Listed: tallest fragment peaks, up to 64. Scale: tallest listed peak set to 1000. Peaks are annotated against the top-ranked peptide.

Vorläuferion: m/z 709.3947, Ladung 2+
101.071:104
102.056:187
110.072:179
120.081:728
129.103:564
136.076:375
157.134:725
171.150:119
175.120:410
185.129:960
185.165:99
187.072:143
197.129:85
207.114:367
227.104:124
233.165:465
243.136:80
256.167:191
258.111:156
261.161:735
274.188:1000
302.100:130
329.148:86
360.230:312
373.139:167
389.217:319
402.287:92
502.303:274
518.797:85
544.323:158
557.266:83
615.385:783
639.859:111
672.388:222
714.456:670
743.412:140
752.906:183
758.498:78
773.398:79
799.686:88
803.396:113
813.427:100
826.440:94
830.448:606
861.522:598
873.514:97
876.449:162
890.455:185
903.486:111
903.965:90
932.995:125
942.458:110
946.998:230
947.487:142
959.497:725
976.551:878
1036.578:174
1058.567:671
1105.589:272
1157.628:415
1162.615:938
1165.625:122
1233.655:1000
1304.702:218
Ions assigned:
175.120: y1 +R
274.188: y2 +V
389.217: y3 +D
502.303: y4 +L
615.385: y5 +L
714.456: y6 +V
861.522: y7 +F
976.551: y8 +D
1105.589: y9 +E
1162.615: y10 +G
1233.655: y11 +A
1304.702: y12 +A
185.129: b2 +LA
256.167: b3 +A
803.396: b8
157.134: a2
187.072: internal GE
258.111: internal AGE
302.100: internal GED
329.148: internal AAGE
360.230: internal FVL
373.139: internal AGED
102.056: imm. E
120.081: imm. F
Proposed peptide: LAAGEDFVLLDVR
Confidence in the match: 0.99
PTMs: none
Chemical formula: C64H104N16O20
Backbone bonds with an ion: 12 of 12
Protein: NADPH-dependent 2,4-dienoyl-CoA reductase, sulfur reductase (SAMN02745219_03268, A0A1M6LXL7)
Location: 475-487
Neutral mass: 1416.775 Da
Residues the ladder does not order: none

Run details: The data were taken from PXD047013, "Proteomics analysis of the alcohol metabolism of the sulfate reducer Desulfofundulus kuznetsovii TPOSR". The sample material stems from Desulfofundulus sp. TPOSR. The sample: strain: TPOSR (DSM 110707); genome: GCF_011393055.1; material: cells; treatment: lactate (20 mM) as electron donor; time: mid-exponential phase. Proteins were digested with trypsin. Acquisition details: instrument Orbitrap Exploris 480, fragmentation HCD.